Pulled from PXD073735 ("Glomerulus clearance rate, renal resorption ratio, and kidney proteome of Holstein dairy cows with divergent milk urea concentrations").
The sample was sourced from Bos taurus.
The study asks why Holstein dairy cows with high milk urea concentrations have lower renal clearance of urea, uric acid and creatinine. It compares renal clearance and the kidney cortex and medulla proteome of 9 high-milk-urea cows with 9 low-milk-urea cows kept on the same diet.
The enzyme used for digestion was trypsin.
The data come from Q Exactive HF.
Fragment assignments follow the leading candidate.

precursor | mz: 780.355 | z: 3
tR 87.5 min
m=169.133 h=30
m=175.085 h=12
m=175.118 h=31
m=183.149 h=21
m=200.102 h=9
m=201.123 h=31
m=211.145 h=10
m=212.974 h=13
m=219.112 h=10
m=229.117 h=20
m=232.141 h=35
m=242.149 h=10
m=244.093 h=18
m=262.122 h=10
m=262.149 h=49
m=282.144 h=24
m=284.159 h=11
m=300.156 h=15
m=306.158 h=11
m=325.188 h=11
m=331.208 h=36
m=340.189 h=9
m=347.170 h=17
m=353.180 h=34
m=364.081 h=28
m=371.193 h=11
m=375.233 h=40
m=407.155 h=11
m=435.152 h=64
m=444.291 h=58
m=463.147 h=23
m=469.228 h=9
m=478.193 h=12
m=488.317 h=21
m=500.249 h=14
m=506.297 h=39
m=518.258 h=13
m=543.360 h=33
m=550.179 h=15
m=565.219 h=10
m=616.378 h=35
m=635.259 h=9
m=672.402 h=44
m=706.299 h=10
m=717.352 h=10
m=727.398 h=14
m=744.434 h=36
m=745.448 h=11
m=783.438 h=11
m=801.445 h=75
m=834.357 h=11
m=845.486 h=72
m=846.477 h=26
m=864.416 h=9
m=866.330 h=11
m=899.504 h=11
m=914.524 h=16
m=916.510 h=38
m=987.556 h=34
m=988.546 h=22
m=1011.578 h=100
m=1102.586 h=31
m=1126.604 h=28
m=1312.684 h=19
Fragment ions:
ion	m/z
y(1)	175.118
y(2)	232.141
y(3)	331.208
y(4)	444.291
y(5)	543.360
y(6)	672.402
y(7)	801.445
y(8)	914.524
y(9)	1011.578
y(9)^2	506.297
y(10)	1126.604
y(11)	1312.684
b(3)	364.081
b(4)	463.147
b(5)	550.179
y(7)-18	783.438
a(4)	435.152
int PVS	284.159
int PVSS	371.193
int PLEE	469.228
int SFNE	478.193
int PVSSF	518.258
Peptide candidates:
* DC(triox)PVSSFNEWDPLEEVIVGR, probability 0.85
* other, probability 0.15
Mods: trioxidation on C2; Calculated monoisotopic mass: 2338.0423 Da; Matched intensity: 46%; Organism: Bos taurus; Order not shown by the fragments: D1-P3, S6-E9